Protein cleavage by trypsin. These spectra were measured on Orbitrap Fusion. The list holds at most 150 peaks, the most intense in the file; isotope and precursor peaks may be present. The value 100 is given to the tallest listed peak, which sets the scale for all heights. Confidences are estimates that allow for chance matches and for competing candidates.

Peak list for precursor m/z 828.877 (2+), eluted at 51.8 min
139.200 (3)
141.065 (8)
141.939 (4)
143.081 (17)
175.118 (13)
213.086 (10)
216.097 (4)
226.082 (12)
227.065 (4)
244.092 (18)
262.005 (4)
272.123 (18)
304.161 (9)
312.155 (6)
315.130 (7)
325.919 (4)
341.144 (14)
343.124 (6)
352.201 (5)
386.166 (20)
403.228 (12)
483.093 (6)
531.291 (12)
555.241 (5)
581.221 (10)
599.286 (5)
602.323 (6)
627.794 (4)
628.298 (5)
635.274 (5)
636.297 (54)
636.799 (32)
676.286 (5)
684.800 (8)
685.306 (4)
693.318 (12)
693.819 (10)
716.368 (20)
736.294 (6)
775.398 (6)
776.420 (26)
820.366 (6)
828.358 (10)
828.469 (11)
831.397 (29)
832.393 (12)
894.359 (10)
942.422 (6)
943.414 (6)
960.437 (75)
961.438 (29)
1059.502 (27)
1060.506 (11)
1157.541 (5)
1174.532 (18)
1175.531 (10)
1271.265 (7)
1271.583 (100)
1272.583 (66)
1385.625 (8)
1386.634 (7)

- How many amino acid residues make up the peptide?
  Number of residues: 15.

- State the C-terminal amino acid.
  R, that is, arginine.

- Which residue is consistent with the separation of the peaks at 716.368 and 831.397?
  Subtraction gives 115.029, which matches the residue mass of aspartate (D) (115.027).

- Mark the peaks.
  y1 at 175.118 | y2 at 304.161 | y3 at 403.228 | y4 at 531.291 | y5 at 602.323 | y6 at 716.368 | y7 at 831.397 | y8 at 960.437 | y9 at 1059.502 | y10 at 1174.532 | y11 at 1271.583 | y11²⁺ at 636.297 | y12 at 1385.625 | y12²⁺ at 693.318 | b2 at 143.081 | b3 at 272.123 | b4 at 386.166 | y8-H2O at 942.422 | y12-NH3²⁺ at 684.800 | b6-NH3 at 581.221 | parent-NH3²⁺ at 820.366 | int PD at 213.086 | int EN-CO at 216.097 | int EN-H2O at 226.082 | int EN at 244.092 | int PDV at 312.155 | int AEN at 315.130 | int ENP at 341.144 | y11²⁺ isotope at 636.799 | y12-NH3²⁺ isotope at 685.306 | y12²⁺ isotope at 693.819 | y7 isotope at 832.393 | y8 isotope at 961.438 | y9 isotope at 1060.506 | y10 isotope at 1175.531 | y11 isotope at 1272.583 | y12 isotope at 1386.634

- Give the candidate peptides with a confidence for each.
  AAENPDVEDNAQVER
Confidence in the match: high

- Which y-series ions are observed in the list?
  y1, y2, y3, y4, y5, y6, y7, y8, y9, y10, y11 and y12.

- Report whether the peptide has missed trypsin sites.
  It has none.

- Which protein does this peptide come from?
  Polyphosphate kinase (ppk, C0DAU8, [Clostridium] asparagiforme), residues 35 to 49.

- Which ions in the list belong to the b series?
  b2, b3 and b4.